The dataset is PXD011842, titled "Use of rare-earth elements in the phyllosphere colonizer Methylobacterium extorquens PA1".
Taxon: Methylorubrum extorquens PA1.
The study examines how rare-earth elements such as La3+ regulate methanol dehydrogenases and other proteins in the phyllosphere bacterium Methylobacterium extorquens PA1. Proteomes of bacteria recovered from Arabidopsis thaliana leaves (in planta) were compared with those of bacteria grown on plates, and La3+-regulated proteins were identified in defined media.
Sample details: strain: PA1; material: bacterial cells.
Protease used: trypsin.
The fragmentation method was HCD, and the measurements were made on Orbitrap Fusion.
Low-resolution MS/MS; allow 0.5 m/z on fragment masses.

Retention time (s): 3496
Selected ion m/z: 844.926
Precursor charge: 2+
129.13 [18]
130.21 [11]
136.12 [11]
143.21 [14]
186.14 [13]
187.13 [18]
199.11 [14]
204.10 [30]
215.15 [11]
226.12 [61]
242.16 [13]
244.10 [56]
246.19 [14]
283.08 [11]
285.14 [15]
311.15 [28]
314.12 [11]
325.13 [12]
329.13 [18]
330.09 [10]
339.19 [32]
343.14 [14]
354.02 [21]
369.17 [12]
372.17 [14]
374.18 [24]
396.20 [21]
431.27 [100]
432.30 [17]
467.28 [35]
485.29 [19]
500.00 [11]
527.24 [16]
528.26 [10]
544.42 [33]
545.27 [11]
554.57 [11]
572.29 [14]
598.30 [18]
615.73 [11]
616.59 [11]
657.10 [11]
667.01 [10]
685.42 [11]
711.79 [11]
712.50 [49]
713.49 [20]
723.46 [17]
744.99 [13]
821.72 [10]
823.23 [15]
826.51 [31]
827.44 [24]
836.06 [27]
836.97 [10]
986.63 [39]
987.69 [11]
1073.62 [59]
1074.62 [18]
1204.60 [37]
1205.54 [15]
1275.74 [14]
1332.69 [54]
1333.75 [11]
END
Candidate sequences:
  AATIGAMSC(cam)NPAIGGLGK	99%
Theoretical neutral mass: 1687.8386 Da; Matched intensity: 69%; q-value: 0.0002; Order not shown by the fragments: P11-A12, G15-L16, G17-K18
Peak identities: y5 = 431.27, b3-18 = 226.12, y11 = 1073.62, b3 = 244.10, y14 = 1332.69, y8 = 712.50, y10 = 986.63, y12 = 1204.60, b6-18 = 467.28, y6 = 544.42, b4-18 = 339.19, y9 = 826.51, y2 = 204.10, parent-18^2+ = 836.06, y4 = 374.18, b5-18 = 396.20, y8 isotope = 713.49, b6 = 485.29, y2-17 = 187.13, y1-18 = 129.13, a4 = 329.13, b7-18 or y7-17 = 598.30, y15^2+ = 723.46, y5 isotope = 432.30, y12 isotope = 1205.54, b2 = 143.21, y13 = 1275.74, y2-18 = 186.14, b8-18 = 685.42, y10 isotope = 987.69, y6 isotope = 545.27, y14 isotope = 1333.75, y14^2+ = 667.01